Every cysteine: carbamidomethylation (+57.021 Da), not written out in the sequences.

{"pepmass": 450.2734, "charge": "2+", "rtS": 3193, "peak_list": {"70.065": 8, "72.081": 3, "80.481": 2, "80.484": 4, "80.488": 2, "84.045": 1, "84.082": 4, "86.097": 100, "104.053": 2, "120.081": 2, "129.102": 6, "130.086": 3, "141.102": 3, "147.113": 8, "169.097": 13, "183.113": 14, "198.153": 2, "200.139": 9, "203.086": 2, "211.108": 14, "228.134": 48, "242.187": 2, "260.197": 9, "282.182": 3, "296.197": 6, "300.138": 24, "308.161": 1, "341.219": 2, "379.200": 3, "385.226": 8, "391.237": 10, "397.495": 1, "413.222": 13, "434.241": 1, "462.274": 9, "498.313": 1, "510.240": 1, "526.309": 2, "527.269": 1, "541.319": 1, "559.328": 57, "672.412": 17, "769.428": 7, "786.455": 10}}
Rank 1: LNLPAMLK [0.99]
Molecular formula: C41H74N10O10S
Intensity explained: 87%
Backbone bonds with an ion: 7 of 7
Protein's organism: Schistosoma mansoni
Order taken from the database: none
Matched peaks:
147.113 → y1
260.197 → y2
391.237 → y3
462.274 → y4
559.328 → y5
672.412 → y6
786.455 → y7
228.134 → b2
341.219 → b3
129.102 → y1-H2O
130.086 → y1-NH3
242.187 → y2-H2O
769.428 → y7-NH3
211.108 → b2-NH3
200.139 → a2
141.102 → int(PA-CO)
169.097 → int(PA)
203.086 → int(AM)
282.182 → int(LPA)
300.138 → int(PAM)
413.222 → int(LPAM)
70.065 → imm(P)
84.082 → imm(K-NH3)
86.097 → imm(L/I)
104.053 → imm(M)

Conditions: Organism of origin: Schistosoma mansoni. Sample details: material: esophageal fragment; time: adult, 45 days after mouse infection. Digestion of the proteins employed trypsin.